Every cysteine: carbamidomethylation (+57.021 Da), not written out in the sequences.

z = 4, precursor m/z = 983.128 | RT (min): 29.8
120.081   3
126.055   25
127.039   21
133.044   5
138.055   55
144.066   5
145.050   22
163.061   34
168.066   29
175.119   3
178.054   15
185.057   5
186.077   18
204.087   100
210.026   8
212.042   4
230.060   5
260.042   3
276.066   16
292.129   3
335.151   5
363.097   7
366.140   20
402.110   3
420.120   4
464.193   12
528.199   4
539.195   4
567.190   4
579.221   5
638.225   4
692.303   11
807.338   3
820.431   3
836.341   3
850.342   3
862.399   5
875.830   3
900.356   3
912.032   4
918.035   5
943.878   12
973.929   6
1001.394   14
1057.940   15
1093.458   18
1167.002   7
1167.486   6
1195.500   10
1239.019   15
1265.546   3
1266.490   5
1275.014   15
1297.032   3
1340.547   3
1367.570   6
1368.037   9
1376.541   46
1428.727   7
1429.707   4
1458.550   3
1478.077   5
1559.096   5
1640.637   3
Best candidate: CDSGFALDSEERN[+1378.4757]CTDIDECR with an M+2 precursor
Probability correct: 90%
Mods: an N-glycan of composition HexNAc2Hex6 on N13; Chemical formula: C150H239N33O83S3; Theoretical neutral mass: 3926.4658 Da; Bond coverage: 12 of 20; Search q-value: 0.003; Taxon: Homo sapiens; Order not shown by the fragments: C1-D2, L7-R12, N13-T15
Annotated peaks: Imm-F 120.081 | a1 133.044 | ox HexNAc fragment 138.055 | ox HexNAc fragment 144.066 | ox HexNAc-2H2O 168.066 | y1 175.119 | ox HexNAc-H2O 186.077 | ox HexNAc 204.087 | b2 276.066 | int SGF 292.129 | y2 335.151 | b3 363.097 | ox HexHexNAc 366.140 | b4-H2O 402.110 | b4 420.120 | y3 464.193 | ox Hex2HexNAc 528.199 | a5 539.195 | b5 567.190 | y4 579.221 | b6 638.225 | y5 692.303 | y6 807.338 | Y0+++ 850.342 | Y1+++ 918.035 | Y0++ 1275.014 | b12 1367.570 | Y1++ 1376.541 | Y2++ 1478.077 | Y3++ 1559.096

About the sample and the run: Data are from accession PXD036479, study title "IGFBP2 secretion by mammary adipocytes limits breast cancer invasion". Origin (species): Homo sapiens. The sample: material: conditioned medium; extract: GFP-trap immunoprecipitation after DTBP cross-linking. Enzyme: trypsin. How were the spectra acquired? On Q Exactive HF, using HCD.